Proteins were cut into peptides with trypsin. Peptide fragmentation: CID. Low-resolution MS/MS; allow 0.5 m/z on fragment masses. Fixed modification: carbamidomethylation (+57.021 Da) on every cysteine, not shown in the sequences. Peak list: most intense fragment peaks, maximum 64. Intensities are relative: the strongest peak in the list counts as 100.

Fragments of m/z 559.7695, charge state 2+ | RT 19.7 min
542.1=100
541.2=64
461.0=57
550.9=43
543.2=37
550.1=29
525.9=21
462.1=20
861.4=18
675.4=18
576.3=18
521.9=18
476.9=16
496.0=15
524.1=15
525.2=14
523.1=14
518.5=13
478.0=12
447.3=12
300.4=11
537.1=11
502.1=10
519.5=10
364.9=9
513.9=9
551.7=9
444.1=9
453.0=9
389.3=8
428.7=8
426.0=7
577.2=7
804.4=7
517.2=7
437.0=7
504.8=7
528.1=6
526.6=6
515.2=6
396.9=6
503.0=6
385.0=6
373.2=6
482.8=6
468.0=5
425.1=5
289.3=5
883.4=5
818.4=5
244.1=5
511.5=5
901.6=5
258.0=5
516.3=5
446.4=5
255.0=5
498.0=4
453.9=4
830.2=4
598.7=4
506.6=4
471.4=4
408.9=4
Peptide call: AGEGEVESAAAK (0.99)
Formula: C45H75N13O20; Calculated mass: 1117.5251 Da; Precursor mass error: -0.6 ppm; Intensity explained: 19%; Cleavages seen: 8 of 11; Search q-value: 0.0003; Neutral mass: 1117.524 Da; Order not fixed by the main ion series: A1-G2, S8-A9, A11-K12
Identified fragments: y3+ (289.3), y5+ (447.3), y6+ (576.3), y7+ (675.4), y8+ (804.4), y9+ (861.4), y10++ (496.0), b5+ (444.1), b10+ (901.6), b10-H2O+ (883.4), p-H2O++ (550.9), y6+ isotope (577.2)